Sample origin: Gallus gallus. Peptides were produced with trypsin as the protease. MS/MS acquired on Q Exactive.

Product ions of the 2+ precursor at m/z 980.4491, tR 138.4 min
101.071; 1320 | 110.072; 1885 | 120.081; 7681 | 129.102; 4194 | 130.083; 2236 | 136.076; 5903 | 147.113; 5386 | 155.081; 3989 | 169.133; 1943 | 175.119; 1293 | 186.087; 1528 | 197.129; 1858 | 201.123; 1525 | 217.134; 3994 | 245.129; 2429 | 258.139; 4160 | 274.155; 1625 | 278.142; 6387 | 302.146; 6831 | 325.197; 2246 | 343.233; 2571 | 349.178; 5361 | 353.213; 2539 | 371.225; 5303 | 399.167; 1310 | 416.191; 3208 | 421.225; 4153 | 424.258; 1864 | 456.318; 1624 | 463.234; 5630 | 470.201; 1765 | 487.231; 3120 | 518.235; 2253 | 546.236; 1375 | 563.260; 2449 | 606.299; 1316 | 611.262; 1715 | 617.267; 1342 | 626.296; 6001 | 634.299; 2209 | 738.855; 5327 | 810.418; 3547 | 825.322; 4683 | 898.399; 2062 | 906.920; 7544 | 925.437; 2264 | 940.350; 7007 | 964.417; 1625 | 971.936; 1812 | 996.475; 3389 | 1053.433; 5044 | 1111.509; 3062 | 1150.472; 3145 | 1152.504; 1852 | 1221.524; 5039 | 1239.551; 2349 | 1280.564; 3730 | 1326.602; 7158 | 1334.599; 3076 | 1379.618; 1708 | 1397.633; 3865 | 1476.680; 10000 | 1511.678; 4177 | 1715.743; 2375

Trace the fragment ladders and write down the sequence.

Taking the precursor at m/z 980.4491 with its charge of 2+, we get a neutral mass of 1958.884 Da.

y series, C-terminal end first, starting from the mass of water plus a proton (19.018):
y1 147.113: +128.095 = K
y 463.234: +316.121 = a stretch that the mass alone does not identify
y 626.296: +163.062 = Y
y 810.418: +184.122 = possibly A + L/I (order not shown)
y 925.437: +115.019 = D
y 996.475: +71.038 = A
y 1111.509: +115.034 = D
y 1239.551: +128.042 = Q
y 1326.602: +87.051 = S
y 1397.633: +71.031 = A
y 1511.678: +114.045 = N
Difference between MH+ and the last y ion: 448.21 = a stretch that the mass alone does not identify

b ladder as read from the N-terminus, with a proton (1.007) as the base:
b2 245.129: +244.122 = possibly F + P, or L/I + M (order not shown)
b3 302.146: +57.017 = G
b5 563.260: +261.114 = possibly F + N (order not shown)
b6 634.299: +71.039 = A
b 964.417: +330.118 = a stretch that the mass alone does not identify
b 1150.472: +186.055 = possibly A + D, or E + G (order not shown)
b 1221.524: +71.052 = A
b 1334.599: +113.075 = L/I

From b 302.146, y 1511.678 and the neutral mass: 147.07 = F

Result: [gap 244.122]GFNASQDADALY[gap 316.121]K, incomplete where a mass is shown. L is written for L/I.

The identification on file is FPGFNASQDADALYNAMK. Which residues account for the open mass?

244.122 Da is FP, whose residues add up to 244.121.
316.121 Da is NAM, whose residues add up to 316.121.
The peptide's calculated mass is 1958.883 Da.

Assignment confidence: secure
Labelled peaks:
  101.071 imm Q
  120.081 imm F
  129.102 y1-H2O
  136.076 imm Y
  147.113 y1
  155.081 int(PG)
  186.087 int(NA)
  217.134 a2
  245.129 b2
  274.155 a3
  302.146 b3
  416.191 int(PGFN)
  463.234 y4
  487.231 int(PGFNA)
  546.236 b5-NH3
  563.260 b5
  606.299 a6
  617.267 b6-NH3
  626.296 y5
  634.299 b6
  810.418 y7
  898.399 y17-NH3++
  906.920 y17++
  925.437 y8
  964.417 b9
  971.936 prec-NH3++
  996.475 y9
  1111.509 y10
  1150.472 b11
  1221.524 b12
  1239.551 y11
  1326.602 y12
  1334.599 b13
  1379.618 y13-H2O
  1397.633 y13
  1511.678 y14